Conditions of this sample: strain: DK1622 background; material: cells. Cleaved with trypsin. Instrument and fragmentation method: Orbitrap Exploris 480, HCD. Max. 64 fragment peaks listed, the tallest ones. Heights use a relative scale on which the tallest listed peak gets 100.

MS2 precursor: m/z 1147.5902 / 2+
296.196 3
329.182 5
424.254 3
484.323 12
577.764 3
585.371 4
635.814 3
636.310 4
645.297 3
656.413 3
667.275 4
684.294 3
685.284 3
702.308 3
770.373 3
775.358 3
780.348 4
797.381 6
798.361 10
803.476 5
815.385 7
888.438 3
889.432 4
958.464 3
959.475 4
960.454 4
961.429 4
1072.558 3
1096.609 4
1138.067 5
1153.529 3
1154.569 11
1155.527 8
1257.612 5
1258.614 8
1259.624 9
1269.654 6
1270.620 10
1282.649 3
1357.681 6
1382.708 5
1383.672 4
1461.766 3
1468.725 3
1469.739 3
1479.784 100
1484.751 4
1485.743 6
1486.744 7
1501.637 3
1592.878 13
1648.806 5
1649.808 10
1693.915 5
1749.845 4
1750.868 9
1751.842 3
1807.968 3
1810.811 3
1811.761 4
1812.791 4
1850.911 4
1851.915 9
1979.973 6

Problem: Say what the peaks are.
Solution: {"y4+": 484.323, "y5+": 585.371, "y6+": 656.413, "y7+": 803.476, "y11+": 1269.654, "y12+": 1382.708, "y13+": 1479.784, "y14+": 1592.878, "y15+": 1693.915, "y16+": 1807.968, "b7+": 702.308, "b8+": 815.385, "y13-H2O+": 1461.766, "b7-H2O+": 684.294, "b7-NH3+": 685.284, "b8-H2O+": 797.381, "b8-NH3+": 798.361, "NTL internal": 329.182}

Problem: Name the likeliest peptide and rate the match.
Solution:
1. VDASNNTLPLDTSYFATPVLR [99%]

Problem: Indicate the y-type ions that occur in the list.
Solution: y4, y5, y6, y7, y11, y12, y13, y14, y15 and y16.